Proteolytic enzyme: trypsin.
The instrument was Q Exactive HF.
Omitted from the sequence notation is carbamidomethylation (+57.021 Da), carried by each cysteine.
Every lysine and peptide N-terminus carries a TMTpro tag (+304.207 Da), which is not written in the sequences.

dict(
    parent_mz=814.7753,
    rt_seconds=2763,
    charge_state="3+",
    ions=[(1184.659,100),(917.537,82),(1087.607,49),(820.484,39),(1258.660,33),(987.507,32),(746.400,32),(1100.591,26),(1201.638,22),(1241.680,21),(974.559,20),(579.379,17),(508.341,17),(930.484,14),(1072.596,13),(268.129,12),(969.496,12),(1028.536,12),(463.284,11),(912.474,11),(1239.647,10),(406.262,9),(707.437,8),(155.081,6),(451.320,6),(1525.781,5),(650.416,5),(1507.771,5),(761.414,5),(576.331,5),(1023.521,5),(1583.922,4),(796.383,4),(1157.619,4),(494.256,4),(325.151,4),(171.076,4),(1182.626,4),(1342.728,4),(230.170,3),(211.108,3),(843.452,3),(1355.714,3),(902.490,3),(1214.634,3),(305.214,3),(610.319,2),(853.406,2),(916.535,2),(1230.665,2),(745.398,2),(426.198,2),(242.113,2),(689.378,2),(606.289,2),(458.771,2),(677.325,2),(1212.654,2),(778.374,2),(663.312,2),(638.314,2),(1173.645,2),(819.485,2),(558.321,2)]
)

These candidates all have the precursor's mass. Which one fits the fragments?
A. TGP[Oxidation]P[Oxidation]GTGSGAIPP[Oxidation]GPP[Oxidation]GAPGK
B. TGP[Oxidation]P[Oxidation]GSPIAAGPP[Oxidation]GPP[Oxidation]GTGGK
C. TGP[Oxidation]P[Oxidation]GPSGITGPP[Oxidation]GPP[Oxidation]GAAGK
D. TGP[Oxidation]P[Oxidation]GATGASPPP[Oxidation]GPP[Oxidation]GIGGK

Answer: C, TGP[Oxidation]P[Oxidation]GPSGITGPP[Oxidation]GPP[Oxidation]GAAGK. Matches (b and y ions) = 7 for A, 8 for B, 25 for C and 8 for D.

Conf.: fairly confident, 90%
Interpreted peaks: 451.320 [y1+]; 508.341 [y2+]; 579.379 [y3+]; 650.416 [y4+]; 707.437 [y5+]; 820.484 [y6+]; 917.537 [y7+]; 974.559 [y8+]; 1087.607 [y9+]; 1184.659 [y10+]; 1241.680 [y11+]; 1342.728 [y12+]; 406.262 [b1+]; 463.284 [b2+]; 576.331 [b3+]; 689.378 [b4+]; 746.400 [b5+]; 843.452 [b6+]; 930.484 [b7+]; 987.507 [b8+]; 1100.591 [b9+]; 1201.638 [b10+]; 1258.660 [b11+]; 1355.714 [b12+]; 1525.781 [b14+]; 558.321 [b3-H2O+]; 912.474 [b7-H2O+]; 969.496 [b8-H2O+]; 1507.771 [b14-H2O+]; 902.490 [a7+]; 1072.596 [a9+]; 1173.645 [a10+]; 1230.665 [a11+]; 155.081 [GP internal]; 171.076 [GP[Oxidation] internal]; 211.108 [PP[Oxidation] internal]; 242.113 [GPS internal]; 268.129 [P[Oxidation]GP internal]; 325.151 [GPP[Oxidation]G internal]; 305.214 [whole tag]